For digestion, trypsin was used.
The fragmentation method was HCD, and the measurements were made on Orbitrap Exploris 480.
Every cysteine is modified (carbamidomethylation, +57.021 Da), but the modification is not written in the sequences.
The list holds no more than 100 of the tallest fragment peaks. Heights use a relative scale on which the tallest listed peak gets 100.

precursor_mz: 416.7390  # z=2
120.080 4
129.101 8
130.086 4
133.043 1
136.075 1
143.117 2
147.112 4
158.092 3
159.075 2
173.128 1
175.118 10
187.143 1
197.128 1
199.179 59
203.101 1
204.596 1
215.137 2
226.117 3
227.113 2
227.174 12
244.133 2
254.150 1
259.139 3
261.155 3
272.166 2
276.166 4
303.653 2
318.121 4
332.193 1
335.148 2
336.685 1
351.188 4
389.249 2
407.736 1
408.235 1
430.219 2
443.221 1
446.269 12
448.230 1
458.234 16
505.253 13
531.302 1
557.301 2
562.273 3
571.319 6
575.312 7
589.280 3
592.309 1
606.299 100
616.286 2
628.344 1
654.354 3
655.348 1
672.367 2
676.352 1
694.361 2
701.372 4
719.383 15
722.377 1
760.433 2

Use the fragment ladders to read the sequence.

The precursor has m/z 416.7390 and charge 2+, which gives a neutral mass of 831.463 Da.

y series from the C-terminal end, starting value H2O + H+ (19.018):
y1 175.118: +156.100 = R
y2 335.148: +160.030 = C(+57.02)
y3 448.230: +113.082 = L/I
y4 505.253: +57.023 = G
y5 606.299: +101.046 = T
y6 719.383: +113.084 = L/I
MH+ minus the last y ion: 113.09 = L/I

The matched sequence, IITGLCR, has a theoretical mass of 831.464 Da. Telling L from I takes more than these masses.

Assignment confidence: 0.99
Assigned peaks:
133.043	Imm-C(cam)
158.092	y1-NH3
159.075	internal TG
175.118	y1
187.143	internal IT-CO
197.128	internal IT-H2O
199.179	a2
215.137	internal IT
227.174	b2
303.653	y5 2+
318.121	y2-NH3
335.148	y2
351.188	y6-H2O 2+
407.736	parent-H2O 2+
408.235	parent-H2O 2+ 13C
430.219	y3-H2O
448.230	y3
505.253	y4
606.299	y5
701.372	y6-H2O
719.383	y6